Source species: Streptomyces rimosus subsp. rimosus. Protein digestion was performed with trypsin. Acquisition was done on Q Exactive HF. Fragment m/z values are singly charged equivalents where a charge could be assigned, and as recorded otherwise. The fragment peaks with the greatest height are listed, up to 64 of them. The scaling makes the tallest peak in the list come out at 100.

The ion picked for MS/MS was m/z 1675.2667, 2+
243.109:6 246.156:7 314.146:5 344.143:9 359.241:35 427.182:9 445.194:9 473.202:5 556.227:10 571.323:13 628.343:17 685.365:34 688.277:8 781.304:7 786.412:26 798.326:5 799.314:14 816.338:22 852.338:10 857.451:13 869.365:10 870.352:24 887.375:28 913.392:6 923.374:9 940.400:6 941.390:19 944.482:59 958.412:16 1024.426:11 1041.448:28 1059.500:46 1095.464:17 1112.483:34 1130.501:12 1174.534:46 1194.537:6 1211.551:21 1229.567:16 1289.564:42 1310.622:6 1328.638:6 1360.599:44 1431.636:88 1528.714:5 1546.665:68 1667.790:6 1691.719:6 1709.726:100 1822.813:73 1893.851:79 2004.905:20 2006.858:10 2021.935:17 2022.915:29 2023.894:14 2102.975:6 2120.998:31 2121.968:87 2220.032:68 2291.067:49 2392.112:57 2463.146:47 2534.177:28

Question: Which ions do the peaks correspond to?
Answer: y2 +AR at 246.16, y3 +L at 359.24, y5 +PD at 571.32, y6 +G at 628.34, y7 +G at 685.37, y8 +T at 786.41, y9 +A at 857.45, y10 +S at 944.48, y11 +D at 1059.50, y12 +D at 1174.53, y13 +D at 1289.56, y14 +A at 1360.60, y15 +A at 1431.64, y16 +D at 1546.67, y17 +Y at 1709.73, y18 +L at 1822.81, y19 +A at 1893.85, y22 +VVQ at 2220.03, y24 +TA at 2392.11, b3 +DDL at 344.14, b4 +T at 445.19, b6 +EN at 688.28, b7 +Q at 816.34, b8 +A at 887.38, b9 +A at 958.41, b11 +TA at 1130.50, b12 +V at 1229.57, b13 +V at 1328.64, y17-H2O at 1691.72, y21-H2O at 2102.98, b4-H2O at 427.18, b5-H2O at 556.23, b7-H2O at 798.33, b7-NH3 at 799.31, b8-H2O at 869.37, b8-NH3 at 870.35, b9-H2O at 940.40, b9-NH3 at 941.39, b10-H2O at 1041.45, b11-H2O at 1112.48, b12-H2O at 1211.55, b13-H2O at 1310.62, int(NQ) at 243.11, int(NQA) at 314.15, int(TENQ) at 473.20

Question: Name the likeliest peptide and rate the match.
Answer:
1. DDLTENQAATAVVQALYDAADDDSATGGPDLAR	0.99

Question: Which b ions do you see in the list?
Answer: b3, b4, b6, b7, b8, b9, b11, b12 and b13.

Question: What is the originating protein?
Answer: Proteasome subunit beta (prcB, A0ABY3ZBB1), residues 181 to 213.